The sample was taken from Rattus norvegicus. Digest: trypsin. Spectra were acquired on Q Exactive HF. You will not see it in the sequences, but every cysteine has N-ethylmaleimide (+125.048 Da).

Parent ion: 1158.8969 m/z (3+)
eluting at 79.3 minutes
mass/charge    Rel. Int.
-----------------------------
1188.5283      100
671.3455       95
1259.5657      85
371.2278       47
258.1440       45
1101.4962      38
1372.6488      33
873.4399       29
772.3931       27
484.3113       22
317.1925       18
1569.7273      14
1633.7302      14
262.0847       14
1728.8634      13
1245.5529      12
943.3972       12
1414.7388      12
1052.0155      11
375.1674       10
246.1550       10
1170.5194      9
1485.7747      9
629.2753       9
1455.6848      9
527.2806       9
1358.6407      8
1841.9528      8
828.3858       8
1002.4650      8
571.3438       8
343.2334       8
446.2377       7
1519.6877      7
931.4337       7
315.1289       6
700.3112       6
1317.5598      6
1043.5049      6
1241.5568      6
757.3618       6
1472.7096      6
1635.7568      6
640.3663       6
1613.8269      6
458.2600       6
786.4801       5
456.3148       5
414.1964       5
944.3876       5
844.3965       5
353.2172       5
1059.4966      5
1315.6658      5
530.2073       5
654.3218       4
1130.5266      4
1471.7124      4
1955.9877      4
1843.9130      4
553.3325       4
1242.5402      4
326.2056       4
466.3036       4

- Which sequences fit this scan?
  SAVLISSKPGCFVAGADINM(+15.99)LASCTTPQEAAR [99%]

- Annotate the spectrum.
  [(246.1550, "y2"), (258.1440, "b3"), (262.0847, "internal-NM(+15.99)"), (315.1289, "internal-AGAD"), (317.1925, "y3"), (343.2334, "a4"), (353.2172, "b4-H2O"), (371.2278, "b4"), (375.1674, "internal-INM(+15.99)"), (414.1964, "internal-ADIN"), (446.2377, "y4"), (456.3148, "a5"), (466.3036, "b5-H2O"), (484.3113, "b5"), (530.2073, "internal-PGCF"), (553.3325, "b6-H2O"), (571.3438, "b6"), (629.2753, "internal-PGCFV"), (640.3663, "b7-H2O"), (654.3218, "y6-NH3"), (671.3455, "y6"), (700.3112, "internal-PGCFVA"), (772.3931, "y7"), (873.4399, "y8"), (1043.5049, "b20-NH3²⁺"), (1052.0155, "b20²⁺"), (1101.4962, "y9"), (1170.5194, "y10-H2O"), (1188.5283, "y10"), (1241.5568, "y11-H2O"), (1242.5402, "y11-NH3"), (1259.5657, "y11"), (1315.6658, "b12"), (1372.6488, "y12"), (1414.7388, "b13"), (1455.6848, "y13-CH4SO"), (1485.7747, "b14"), (1519.6877, "y13"), (1569.7273, "y14-CH4SO"), (1613.8269, "b16"), (1633.7302, "y14"), (1728.8634, "b17"), (1841.9528, "b18"), (1955.9877, "b19")]

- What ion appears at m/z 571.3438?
  m/z 571.3438: b6, the first 6 residues (SAVLIS), charge 1+.